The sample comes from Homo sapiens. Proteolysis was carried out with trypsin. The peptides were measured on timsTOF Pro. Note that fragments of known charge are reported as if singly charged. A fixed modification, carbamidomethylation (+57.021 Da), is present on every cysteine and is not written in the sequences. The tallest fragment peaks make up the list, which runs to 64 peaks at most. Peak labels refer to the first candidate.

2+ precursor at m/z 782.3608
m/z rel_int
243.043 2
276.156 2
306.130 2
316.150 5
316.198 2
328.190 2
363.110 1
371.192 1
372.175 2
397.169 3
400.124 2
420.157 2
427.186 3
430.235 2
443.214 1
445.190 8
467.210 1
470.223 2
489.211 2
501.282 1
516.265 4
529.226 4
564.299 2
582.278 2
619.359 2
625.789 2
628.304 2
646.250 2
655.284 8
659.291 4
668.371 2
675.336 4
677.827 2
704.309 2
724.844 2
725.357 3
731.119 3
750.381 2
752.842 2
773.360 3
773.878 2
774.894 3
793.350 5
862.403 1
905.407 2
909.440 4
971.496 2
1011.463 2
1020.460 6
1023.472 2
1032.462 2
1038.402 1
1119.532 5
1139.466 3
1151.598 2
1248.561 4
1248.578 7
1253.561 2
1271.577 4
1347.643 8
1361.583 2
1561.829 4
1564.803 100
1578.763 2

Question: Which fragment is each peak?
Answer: y5 at 655.284, y8 +DIH at 1020.460, y9 +V at 1119.532, y10 +E at 1248.561, y11 +V at 1347.643, b3 +SEV at 316.150, b4 +E at 445.190, b6 +VD at 659.291, b8 +IH at 909.440, b4-H2O at 427.186, p-H2O++ at 773.360, int(VEV) at 328.190, int(VEVD) at 443.214

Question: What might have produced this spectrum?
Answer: SEVEVDIHYCQGK
Conf.: confident

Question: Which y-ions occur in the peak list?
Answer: y5, y8, y9, y10 and y11.

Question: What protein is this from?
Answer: von Willebrand factor (VWF, P04275), residues 2741 to 2753.

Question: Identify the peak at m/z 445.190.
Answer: Assignment for m/z 445.190: b4, i.e. the first 4 residues (SEVE), charge 1+.

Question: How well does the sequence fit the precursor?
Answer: Error +2.3 ppm vs. calculated m/z 782.3590.